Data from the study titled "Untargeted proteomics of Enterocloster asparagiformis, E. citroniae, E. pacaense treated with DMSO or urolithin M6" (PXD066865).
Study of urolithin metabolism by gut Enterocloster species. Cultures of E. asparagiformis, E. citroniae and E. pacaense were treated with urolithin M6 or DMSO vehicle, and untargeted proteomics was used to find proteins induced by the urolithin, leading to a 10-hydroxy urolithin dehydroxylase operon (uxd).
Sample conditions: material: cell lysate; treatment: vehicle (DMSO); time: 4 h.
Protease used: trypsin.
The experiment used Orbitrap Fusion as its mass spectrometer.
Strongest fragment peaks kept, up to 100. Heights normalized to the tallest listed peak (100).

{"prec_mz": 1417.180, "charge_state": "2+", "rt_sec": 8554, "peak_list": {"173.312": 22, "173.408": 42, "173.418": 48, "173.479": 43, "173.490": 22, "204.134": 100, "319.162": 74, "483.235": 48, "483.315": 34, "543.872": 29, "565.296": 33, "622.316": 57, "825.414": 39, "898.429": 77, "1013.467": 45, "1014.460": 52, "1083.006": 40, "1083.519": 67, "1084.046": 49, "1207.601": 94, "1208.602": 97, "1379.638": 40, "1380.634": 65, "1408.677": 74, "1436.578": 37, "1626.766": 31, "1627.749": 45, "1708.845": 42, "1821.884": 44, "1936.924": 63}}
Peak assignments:
204.134: y2+
319.162: y3+
565.296: y5+
622.316: y6+
825.414: b7+
898.429: y8+
1013.467: y9+
1207.601: b11+
1208.602: y11-NH3+
1379.638: b13+
1380.634: b13+ M+1
1408.677: prec-NH3++
1626.766: y15+
Match: (pyro)-QITVEDRPVADGDQTVIDFEGFVDGK - 90%
Matched intensity: 53%; Protein match: Trigger factor (tig, A0A3E2VFI7); Precursor neutral mass: 2832.345 Da; Stretches of unproven order: Q1-R7, P8-D11, G12-D13, Q14-I17, F19-E20, F22-V23, G25-K26